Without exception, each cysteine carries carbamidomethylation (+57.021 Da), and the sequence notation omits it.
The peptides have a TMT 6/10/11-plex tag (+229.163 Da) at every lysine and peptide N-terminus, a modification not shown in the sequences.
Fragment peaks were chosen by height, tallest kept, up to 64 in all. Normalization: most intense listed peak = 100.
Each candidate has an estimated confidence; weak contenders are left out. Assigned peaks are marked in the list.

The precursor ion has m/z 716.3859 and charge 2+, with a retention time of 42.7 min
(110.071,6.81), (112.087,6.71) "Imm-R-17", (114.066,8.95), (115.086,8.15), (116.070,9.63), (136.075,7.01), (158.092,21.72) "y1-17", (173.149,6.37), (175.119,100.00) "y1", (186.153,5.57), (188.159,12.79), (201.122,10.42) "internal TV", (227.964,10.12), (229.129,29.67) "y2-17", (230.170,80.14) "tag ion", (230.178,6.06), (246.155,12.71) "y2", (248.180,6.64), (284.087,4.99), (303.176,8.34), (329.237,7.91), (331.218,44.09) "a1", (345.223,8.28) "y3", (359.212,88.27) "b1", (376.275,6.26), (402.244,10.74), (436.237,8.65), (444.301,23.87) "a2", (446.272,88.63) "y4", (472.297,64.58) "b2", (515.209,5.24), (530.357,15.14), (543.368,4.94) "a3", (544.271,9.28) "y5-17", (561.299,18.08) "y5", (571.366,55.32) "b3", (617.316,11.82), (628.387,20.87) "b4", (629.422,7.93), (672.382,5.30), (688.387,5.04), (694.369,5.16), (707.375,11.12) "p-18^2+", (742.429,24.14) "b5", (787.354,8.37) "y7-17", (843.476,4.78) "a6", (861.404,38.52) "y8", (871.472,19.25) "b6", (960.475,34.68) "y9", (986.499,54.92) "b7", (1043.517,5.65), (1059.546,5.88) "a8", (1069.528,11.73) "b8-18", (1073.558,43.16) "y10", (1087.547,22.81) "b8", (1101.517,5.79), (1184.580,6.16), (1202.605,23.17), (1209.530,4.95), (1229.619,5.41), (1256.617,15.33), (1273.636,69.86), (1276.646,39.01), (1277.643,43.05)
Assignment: EIVGNEDTVAR
Estimated confidence: 99%
Other contenders: n/a
Molecular formula: C57[13C]4H103N16[15N]O22
Species: Drosophila melanogaster
Neutral mass: 1430.757 Da
Residues the ladder does not order: none

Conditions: The sample material stems from Drosophila melanogaster. Conditions of this sample: material: embryos; time: 18-24 h after egg laying; extract: anti-HA immunoprecipitation; mixed conditions: BRWD3-HA IP and Oregon-R control IP, 3 replicates each. Digested with trypsin. Mass spectrometer: Orbitrap Fusion. Fragmentation method: HCD.